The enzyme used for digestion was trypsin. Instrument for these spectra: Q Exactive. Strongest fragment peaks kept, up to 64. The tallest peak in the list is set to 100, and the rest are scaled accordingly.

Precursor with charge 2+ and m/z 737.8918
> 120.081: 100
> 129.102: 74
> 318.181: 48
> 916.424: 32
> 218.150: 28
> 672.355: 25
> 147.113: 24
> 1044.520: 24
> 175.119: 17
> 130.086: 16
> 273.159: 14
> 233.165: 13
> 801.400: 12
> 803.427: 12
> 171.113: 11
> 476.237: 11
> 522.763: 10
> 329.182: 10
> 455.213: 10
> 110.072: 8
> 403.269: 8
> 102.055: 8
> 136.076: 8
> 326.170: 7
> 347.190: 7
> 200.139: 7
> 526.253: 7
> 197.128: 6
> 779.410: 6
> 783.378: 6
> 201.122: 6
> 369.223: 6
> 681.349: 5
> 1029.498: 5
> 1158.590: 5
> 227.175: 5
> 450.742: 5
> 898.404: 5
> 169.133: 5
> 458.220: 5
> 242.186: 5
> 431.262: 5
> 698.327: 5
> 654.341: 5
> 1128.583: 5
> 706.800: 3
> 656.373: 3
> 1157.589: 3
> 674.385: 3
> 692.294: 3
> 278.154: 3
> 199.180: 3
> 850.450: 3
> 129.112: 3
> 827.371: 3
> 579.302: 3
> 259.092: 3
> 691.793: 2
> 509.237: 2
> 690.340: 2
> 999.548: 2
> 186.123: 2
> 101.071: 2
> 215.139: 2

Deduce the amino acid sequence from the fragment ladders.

The neutral mass calculated from the precursor m/z 737.8918 and charge 2+ is 1473.769 Da.

y-ion ladder, read starting at the C-terminus, from H2O plus a proton (19.018):
y1 147.113: +128.095 = K
y2 218.150: +71.037 = A
y3 347.190: +129.040 = E
y4 476.237: +129.047 = E
y6 672.355: +196.118 = a gap consistent with P + V
y7 801.400: +129.045 = E
y8 916.424: +115.024 = D
y9 1044.520: +128.096 = K
y10 1157.589: +113.069 = L/I
Final y -> MH+: 317.19 = unidentified residues

Starting from a proton (1.007), the b series reads from the N-terminus:
b2 171.113: +170.106 = a gap consistent with A + V, or G + L/I
b3 318.181: +147.068 = F
b4 431.262: +113.081 = L/I
b6 674.385: +243.123 = a gap consistent with D + K, or R + S
b7 803.427: +129.042 = E
b9 999.548: +196.121 = a gap consistent with P + V
b10 1128.583: +129.035 = E
Beyond the last b ion, up to the whole peptide (MH+, less water): 328.18 = unidentified residues

So far the sequence reads (170.106 Da)FLKDE(196.121 Da)EEAK, with masses in place of the unread parts. Mass does not tell L from I, so L stands for either.

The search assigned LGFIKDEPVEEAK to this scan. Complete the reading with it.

Gap 170.106 -> LG (170.106)
Gap 196.121 -> PV (196.121)
Its calculated mass is 1473.772 Da, and the precursor gives 1473.769.

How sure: 99%
Marked peaks: 102.06 -> Imm-E; 120.08 -> Imm-F; 129.10 -> y1-H2O; 130.09 -> y1-NH3; 147.11 -> y1; 169.13 -> internal PV-CO; 171.11 -> b2; 197.13 -> internal PV; 200.14 -> y2-H2O; 201.12 -> y2-NH3; 218.15 -> y2; 242.19 -> internal IK; 259.09 -> internal EE; 318.18 -> b3; 326.17 -> internal EPV; 329.18 -> y3-H2O; 347.19 -> y3; 403.27 -> a4; 431.26 -> b4; 450.74 -> b8++; 455.21 -> internal EPVE; 458.22 -> y4-H2O; 476.24 -> y4; 522.76 -> y9++; 526.25 -> internal PVEEA; 579.30 -> y10++; 654.34 -> y6-H2O; 656.37 -> b6-H2O; 672.36 -> y6; 674.39 -> b6; 681.35 -> y12++; 783.38 -> y7-H2O; 801.40 -> y7; 803.43 -> b7; 898.40 -> y8-H2O; 916.42 -> y8; 999.55 -> b9; 1044.52 -> y9; 1128.58 -> b10; 1157.59 -> y10